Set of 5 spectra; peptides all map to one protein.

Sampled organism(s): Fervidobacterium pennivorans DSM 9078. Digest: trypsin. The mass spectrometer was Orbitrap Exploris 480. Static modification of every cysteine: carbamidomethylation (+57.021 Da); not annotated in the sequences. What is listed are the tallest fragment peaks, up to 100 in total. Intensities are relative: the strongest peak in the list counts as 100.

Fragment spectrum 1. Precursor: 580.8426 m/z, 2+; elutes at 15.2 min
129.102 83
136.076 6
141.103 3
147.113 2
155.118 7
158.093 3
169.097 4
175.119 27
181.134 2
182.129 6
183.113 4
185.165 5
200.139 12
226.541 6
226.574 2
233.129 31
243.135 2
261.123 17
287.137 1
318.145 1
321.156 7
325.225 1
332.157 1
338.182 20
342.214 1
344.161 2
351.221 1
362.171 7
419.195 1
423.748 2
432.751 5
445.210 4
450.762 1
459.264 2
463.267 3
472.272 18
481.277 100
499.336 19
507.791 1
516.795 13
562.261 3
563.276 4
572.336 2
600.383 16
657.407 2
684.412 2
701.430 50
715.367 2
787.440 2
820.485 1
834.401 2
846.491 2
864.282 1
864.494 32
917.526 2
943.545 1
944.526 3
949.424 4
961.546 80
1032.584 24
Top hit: KAPYTTPVKR - very strong
Fragment ions:
- 175.119: y1 +R
- 499.336: y4 +PVK
- 600.383: y5 +T
- 701.430: y6 +T
- 351.221: y6++
- 864.494: y7 +Y
- 432.751: y7++
- 961.546: y8 +P
- 481.277: y8++
- 1032.584: y9 +A
- 516.795: y9++
- 200.139: b2 +KA
- 158.093: y1-NH3
- 342.214: y6-H2O++
- 846.491: y7-H2O
- 423.748: y7-H2O++
- 943.545: y8-H2O
- 944.526: y8-NH3
- 472.272: y8-H2O++
- 507.791: y9-H2O++
- 182.129: b2-H2O
- 183.113: b2-NH3
- 572.336: precursor-NH3++
- 141.103: internal AP-CO
- 169.097: internal AP
- 233.129: internal PY-CO
- 261.123: internal PY
- 325.225: internal PVK
- 344.161: internal PYT-H2O
- 362.171: internal PYT
- 136.076: Imm-Y

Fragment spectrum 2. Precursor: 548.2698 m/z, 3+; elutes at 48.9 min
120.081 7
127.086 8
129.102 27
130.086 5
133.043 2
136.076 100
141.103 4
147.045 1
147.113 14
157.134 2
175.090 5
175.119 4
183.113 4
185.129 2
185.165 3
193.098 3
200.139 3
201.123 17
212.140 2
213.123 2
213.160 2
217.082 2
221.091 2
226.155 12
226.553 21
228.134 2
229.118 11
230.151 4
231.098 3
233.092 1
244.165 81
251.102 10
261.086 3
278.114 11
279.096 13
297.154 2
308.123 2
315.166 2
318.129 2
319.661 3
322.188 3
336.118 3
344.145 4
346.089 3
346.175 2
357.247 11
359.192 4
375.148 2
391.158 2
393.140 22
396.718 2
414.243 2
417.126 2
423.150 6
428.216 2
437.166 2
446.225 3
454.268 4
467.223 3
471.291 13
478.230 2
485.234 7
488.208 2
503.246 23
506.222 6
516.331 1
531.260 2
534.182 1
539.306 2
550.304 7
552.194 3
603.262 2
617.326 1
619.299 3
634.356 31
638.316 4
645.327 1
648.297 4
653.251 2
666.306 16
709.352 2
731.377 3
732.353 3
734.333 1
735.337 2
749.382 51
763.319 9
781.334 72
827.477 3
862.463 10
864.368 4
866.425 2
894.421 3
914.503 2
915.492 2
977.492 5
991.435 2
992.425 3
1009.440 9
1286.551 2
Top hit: KTESGYDLDYNLPK - very strong
Fragment ions:
- 147.113: y1 +K
- 244.165: y2 +P
- 357.247: y3 +L
- 471.291: y4 +N
- 634.356: y5 +Y
- 749.382: y6 +D
- 862.463: y7 +L
- 977.492: y8 +D
- 230.151: b2 +KT
- 359.192: b3 +E
- 446.225: b4 +S
- 503.246: b5 +G
- 666.306: b6 +Y
- 781.334: b7 +D
- 894.421: b8 +L
- 1009.440: b9 +D
- 1286.551: b11 +YN
- 129.102: y1-H2O
- 130.086: y1-NH3
- 226.155: y2-H2O
- 454.268: y4-NH3
- 617.326: y5-NH3
- 731.377: y6-H2O
- 732.353: y6-NH3
- 212.140: b2-H2O
- 213.123: b2-NH3
- 428.216: b4-H2O
- 485.234: b5-H2O
- 648.297: b6-H2O
- 763.319: b7-H2O
- 991.435: b9-H2O
- 992.425: b9-NH3
- 638.316: a6
- 866.425: a8
- 193.098: internal GY-CO
- 200.139: internal NL-CO
- 201.123: internal DL-CO
- 217.082: internal ES
- 221.091: internal GY
- 228.134: internal NL
- 229.118: internal DL
- 231.098: internal TE
- 251.102: internal YD-CO
- 278.114: internal YN
- 279.096: internal YD
- 308.123: internal SGY
- 318.129: internal TES
- 336.118: internal GYD
- 344.145: internal DLD
- 375.148: internal TESG
- 393.140: internal DYN
- 423.150: internal SGYD
- 437.166: internal ESGY
- 506.222: internal LDYN
- 136.076: Imm-Y

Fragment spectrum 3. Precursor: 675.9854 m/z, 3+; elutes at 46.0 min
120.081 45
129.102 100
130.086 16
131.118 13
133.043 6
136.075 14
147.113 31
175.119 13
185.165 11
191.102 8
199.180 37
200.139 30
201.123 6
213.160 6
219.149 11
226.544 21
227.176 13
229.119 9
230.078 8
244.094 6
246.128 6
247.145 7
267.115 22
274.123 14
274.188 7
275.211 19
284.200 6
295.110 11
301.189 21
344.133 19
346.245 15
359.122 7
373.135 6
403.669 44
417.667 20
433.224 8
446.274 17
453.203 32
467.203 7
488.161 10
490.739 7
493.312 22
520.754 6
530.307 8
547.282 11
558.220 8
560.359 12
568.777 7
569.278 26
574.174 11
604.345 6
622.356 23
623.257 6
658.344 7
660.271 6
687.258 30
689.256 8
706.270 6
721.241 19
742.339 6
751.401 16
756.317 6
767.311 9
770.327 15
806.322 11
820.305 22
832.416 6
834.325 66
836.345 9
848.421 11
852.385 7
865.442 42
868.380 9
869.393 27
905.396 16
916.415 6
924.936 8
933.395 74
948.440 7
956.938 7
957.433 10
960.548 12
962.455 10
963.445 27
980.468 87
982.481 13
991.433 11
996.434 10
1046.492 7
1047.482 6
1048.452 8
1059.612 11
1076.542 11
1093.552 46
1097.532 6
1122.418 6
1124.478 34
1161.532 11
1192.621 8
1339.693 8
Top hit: ICM(ox)HEFVIDNEEFAKK - very strong
Fragment ions:
- 147.113: y1 +K
- 275.211: y2 +K
- 346.245: y3 +A
- 493.312: y4 +F
- 622.356: y5 +E
- 751.401: y6 +E
- 865.442: y7 +N
- 433.224: y7++
- 980.468: y8 +D
- 490.739: y8++
- 1093.552: y9 +I
- 547.282: y9++
- 1192.621: y10 +V
- 1339.693: y11 +F
- 956.938: y15++
- 274.123: b2 +IC
- 558.220: b4 +M(ox)H
- 687.258: b5 +E
- 344.133: b5++
- 834.325: b6 +F
- 417.667: b6++
- 933.395: b7 +V
- 467.203: b7++
- 1046.492: b8 +I
- 767.311: b12++
- 129.102: y1-H2O
- 130.086: y1-NH3
- 604.345: y5-H2O
- 848.421: y7-NH3
- 962.455: y8-H2O
- 963.445: y8-NH3
- 924.936: y15-CH4SO++
- 623.257: b5-CH4SO
- 770.327: b6-CH4SO
- 869.393: b7-CH4SO
- 982.481: b8-CH4SO
- 246.128: a2
- 905.396: a7
- 185.165: internal VI-CO
- 200.139: internal AK
- 201.123: internal ID-CO
- 213.160: internal VI
- 219.149: internal FV-CO
- 229.119: internal ID
- 230.078: internal DN
- 244.094: internal NE
- 247.145: internal FV
- 359.122: internal DNE
- 373.135: internal NEE
- 488.161: internal DNEE
- 574.174: internal CM(ox)HE
- 120.081: Imm-F
- 133.043: Imm-C(cam)
- 957.433: y15++ iso1

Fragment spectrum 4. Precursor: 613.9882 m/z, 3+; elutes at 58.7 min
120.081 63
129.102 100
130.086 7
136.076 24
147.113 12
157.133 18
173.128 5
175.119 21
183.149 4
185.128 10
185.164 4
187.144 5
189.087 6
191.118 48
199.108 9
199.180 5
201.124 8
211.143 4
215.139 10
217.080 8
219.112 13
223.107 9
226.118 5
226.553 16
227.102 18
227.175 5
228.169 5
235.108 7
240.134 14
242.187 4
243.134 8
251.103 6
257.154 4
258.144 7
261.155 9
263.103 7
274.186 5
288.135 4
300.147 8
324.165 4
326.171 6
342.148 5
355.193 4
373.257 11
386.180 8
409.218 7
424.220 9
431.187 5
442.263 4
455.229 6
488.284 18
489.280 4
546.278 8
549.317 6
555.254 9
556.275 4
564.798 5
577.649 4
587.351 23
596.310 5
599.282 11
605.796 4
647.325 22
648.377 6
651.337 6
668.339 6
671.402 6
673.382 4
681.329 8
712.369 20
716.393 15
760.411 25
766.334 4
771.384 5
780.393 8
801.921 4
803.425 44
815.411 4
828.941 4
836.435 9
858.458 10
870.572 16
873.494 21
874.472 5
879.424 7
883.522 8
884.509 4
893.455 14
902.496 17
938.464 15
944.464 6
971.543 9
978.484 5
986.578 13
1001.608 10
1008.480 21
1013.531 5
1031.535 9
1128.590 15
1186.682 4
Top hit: KEPPM(ox)LPEVSEVDVVR - very strong
Fragment ions:
- 175.119: y1 +R
- 274.186: y2 +V
- 373.257: y3 +V
- 488.284: y4 +D
- 587.351: y5 +V
- 716.393: y6 +E
- 803.425: y7 +S
- 902.496: y8 +V
- 1031.535: y9 +E
- 1128.590: y10 +P
- 564.798: y10++
- 258.144: b2 +KE
- 355.193: b3 +P
- 599.282: b5 +PM(ox)
- 300.147: b5++
- 712.369: b6 +L
- 938.464: b8 +PE
- 1013.531: y9-H2O
- 240.134: b2-H2O
- 874.472: b8-CH4SO
- 326.171: internal PEV
- 342.148: internal PPM(ox)
- 455.229: internal PPM(ox)L
- 681.329: internal PPM(ox)LPE

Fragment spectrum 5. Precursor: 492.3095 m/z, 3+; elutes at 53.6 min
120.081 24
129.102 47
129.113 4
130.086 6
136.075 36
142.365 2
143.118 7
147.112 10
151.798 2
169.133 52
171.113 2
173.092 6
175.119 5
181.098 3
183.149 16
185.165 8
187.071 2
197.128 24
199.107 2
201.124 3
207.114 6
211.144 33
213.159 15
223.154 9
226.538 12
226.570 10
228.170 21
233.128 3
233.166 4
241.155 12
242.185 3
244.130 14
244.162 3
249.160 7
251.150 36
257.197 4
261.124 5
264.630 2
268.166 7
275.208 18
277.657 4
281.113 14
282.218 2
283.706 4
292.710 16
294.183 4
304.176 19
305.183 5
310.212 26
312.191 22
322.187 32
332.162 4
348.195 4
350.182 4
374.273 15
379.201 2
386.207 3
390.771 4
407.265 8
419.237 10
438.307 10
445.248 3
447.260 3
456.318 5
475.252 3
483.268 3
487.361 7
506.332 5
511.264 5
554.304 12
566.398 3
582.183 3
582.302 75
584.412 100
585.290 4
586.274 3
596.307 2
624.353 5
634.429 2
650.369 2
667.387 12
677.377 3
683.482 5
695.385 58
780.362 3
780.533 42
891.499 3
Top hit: HLAPYLPVPIVKK - very strong
Fragment ions:
- 147.112: y1 +K
- 275.208: y2 +K
- 374.273: y3 +V
- 487.361: y4 +I
- 584.412: y5 +P
- 292.710: y5++
- 683.482: y6 +V
- 780.533: y7 +P
- 390.771: y7++
- 251.150: b2 +HL
- 322.187: b3 +A
- 419.237: b4 +P
- 582.302: b5 +Y
- 695.385: b6 +L
- 348.195: b6++
- 891.499: b8 +PV
- 129.102: y1-H2O
- 130.086: y1-NH3
- 257.197: y2-H2O
- 304.176: b3-H2O
- 677.377: b6-H2O
- 223.154: a2
- 554.304: a5
- 667.387: a6
- 169.133: internal PV-CO
- 183.149: internal LP-CO
- 185.165: internal IV-CO
- 197.128: internal PV
- 211.144: internal LP
- 213.159: internal IV
- 228.170: internal VK
- 233.128: internal PY-CO
- 261.124: internal PY
- 294.183: internal PVP
- 310.212: internal LPV
- 332.162: internal APY
- 407.265: internal LPVP
- 438.307: internal PIVK
- 506.332: internal PVPIV
- 634.429: internal PVPIVK
- 136.075: Imm-Y

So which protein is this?
Probable glycine dehydrogenase (decarboxylating) subunit 2 (gcvPB, H9UCE6).

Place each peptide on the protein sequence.
KEPPMLPEVSEVDVVR (35-50), HLAPYLPVPIVKK (285-297), KTESGYDLDYNLPK (297-310), ICMHEFVIDNEEFAKK (369-384), KAPYTTPVKR (452-461).

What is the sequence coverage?
14% (68 of 477 residues).